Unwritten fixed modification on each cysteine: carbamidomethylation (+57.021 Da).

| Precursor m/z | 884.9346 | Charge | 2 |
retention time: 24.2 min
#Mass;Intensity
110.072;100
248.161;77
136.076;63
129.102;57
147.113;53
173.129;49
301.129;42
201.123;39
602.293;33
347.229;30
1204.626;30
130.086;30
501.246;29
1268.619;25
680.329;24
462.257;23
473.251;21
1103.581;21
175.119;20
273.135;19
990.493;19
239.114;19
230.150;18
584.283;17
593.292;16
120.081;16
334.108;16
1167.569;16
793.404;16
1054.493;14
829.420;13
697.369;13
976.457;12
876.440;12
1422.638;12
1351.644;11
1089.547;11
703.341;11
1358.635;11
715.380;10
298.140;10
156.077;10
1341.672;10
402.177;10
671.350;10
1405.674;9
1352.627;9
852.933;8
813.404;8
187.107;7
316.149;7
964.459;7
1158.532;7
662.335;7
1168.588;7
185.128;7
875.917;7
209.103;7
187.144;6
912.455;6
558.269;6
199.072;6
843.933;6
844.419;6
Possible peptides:
1. SIYHTLNM[Oxidation]LSMDVTK [0.99]
Formula: C76H125N19O25S2
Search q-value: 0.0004
Measured neutral mass: 1767.855 Da
Order taken from the database: S1-I2
Assigned peaks:
110.07	Imm-H
248.16	y2
136.08	Imm-Y
129.10	y1-H2O
147.11	y1
173.13	a2
301.13	int YH
201.12	b2
602.29	b5
347.23	y3
1204.63	y11-CH4SO
130.09	y1-NH3
501.25	b4
1268.62	y11
680.33	y6
462.26	y4
473.25	a4
1103.58	y10-CH4SO
273.14	int YH-CO
990.49	y9-CH4SO
239.11	int HT
230.15	y2-H2O
584.28	y10^2+
593.29	y5
334.11	int SMD
1167.57	y10
793.40	y7
1054.49	y9
829.42	b7
697.37	b6-H2O
976.46	b8
1422.64	b12
1089.55	b9
703.34	y12^2+
1358.64	b12-CH4SO
715.38	b6
298.14	int DVT-H2O
402.18	int YHT
671.35	y12-CH4SO^2+
1405.67	y12
852.93	precursor-CH4SO^2+
316.15	int DVT
875.92	precursor-H2O^2+
912.46	b8-CH4SO

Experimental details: Peptides were produced with trypsin as the protease. Acquisition instrument: Q Exactive.